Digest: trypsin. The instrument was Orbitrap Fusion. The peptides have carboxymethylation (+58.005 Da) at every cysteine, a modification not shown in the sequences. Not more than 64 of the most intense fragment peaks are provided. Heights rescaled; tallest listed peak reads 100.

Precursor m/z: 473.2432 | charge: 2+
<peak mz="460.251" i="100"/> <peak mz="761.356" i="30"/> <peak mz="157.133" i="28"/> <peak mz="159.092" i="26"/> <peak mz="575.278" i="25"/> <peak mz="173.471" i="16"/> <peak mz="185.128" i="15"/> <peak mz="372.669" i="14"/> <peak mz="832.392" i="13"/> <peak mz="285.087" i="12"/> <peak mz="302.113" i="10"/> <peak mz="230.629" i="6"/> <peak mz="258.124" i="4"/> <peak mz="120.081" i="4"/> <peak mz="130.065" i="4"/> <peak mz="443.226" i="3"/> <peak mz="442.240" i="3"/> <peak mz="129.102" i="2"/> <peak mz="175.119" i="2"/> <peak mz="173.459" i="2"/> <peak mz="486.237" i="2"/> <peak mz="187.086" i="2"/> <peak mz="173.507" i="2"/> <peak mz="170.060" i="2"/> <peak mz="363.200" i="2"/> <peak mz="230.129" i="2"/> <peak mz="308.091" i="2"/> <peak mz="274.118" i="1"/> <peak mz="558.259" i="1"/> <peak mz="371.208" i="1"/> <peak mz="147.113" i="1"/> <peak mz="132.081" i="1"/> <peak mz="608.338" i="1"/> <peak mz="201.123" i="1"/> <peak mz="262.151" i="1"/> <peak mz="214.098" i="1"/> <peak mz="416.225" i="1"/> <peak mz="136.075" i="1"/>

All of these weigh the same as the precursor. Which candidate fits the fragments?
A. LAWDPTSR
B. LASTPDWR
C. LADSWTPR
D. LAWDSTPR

Candidate A: LAWDPTSR. The b and y ion matches total 11 for A, 4 for B, 4 for C and 9 for D.

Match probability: 0.99
Peak identities: y1 at 175.119, y2 at 262.151, y3 at 363.200, y4 at 460.251, y4++ at 230.629, y5 at 575.278, y6 at 761.356, y7 at 832.392, b2 at 185.128, b3 at 371.208, b4 at 486.237, y4-H2O at 442.240, y4-NH3 at 443.226, y6-NH3++ at 372.669, a2 at 157.133, internal AW-CO at 230.129, internal AW at 258.124, internal WD-CO at 274.118, internal WD at 302.113, imm W at 159.092